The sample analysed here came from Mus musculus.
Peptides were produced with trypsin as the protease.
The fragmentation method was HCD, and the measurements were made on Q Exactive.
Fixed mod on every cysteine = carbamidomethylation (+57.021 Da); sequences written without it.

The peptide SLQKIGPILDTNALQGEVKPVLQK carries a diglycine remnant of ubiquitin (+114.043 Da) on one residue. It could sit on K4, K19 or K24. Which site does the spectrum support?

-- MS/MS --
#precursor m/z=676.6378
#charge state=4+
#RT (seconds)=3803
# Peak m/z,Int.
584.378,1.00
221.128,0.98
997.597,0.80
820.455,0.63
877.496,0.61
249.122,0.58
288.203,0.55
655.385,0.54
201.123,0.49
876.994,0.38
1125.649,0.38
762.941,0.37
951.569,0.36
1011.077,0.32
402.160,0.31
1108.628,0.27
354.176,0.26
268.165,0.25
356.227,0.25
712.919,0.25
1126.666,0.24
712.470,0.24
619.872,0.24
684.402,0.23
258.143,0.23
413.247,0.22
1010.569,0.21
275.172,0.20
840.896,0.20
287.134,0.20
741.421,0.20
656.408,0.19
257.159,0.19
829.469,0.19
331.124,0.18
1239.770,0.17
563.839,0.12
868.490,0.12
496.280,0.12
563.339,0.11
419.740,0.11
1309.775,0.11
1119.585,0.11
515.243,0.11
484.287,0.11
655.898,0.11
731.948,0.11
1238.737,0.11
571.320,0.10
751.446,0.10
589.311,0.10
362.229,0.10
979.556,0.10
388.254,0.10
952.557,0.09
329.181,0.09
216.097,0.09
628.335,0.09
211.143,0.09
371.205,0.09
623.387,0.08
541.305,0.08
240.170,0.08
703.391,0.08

K4, not K19, is consistent with y12++ at 655.385, y15++ at 820.455 and y9 at 997.597. Placement on K4 fits y5 at 584.378, y15++ at 820.455 and y9 at 997.597; placement on K24 does not. K4 bears the modification, and the peptide is SLQK[+114.0429]IGPILDTNALQGEVKPVLQK.

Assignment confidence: 99%
Fragment ions:
y2	275.172
y3	388.254
y5	584.378
y6	712.470
y9	997.597
y10	1125.649
y10++	563.339
y11	1238.737
y11++	619.872
y12	1309.775
y12++	655.385
y14++	762.941
y15++	820.455
y16++	876.994
y19++	1010.569
b2	201.123
b3	329.181
b4	571.320
b5	684.402
b6	741.421
b7++	419.740
b8	951.569
y2-H2O	257.159
y2-NH3	258.143
y10-NH3	1108.628
y16-NH3++	868.490
a5	656.408
internal PI	211.143
internal TN	216.097
internal IGP	268.165
internal TNA	287.134
internal DTN	331.124
internal K[+114.0429]I	356.227
internal QK[+114.0429]	371.205
internal DTNA	402.160
internal K[+114.0429]IG	413.247
internal LQK[+114.0429]	484.287
internal QK[+114.0429]IG	541.305
y10++ 13C	563.839
y16++ 13C	877.496
y19++ 13C	1011.077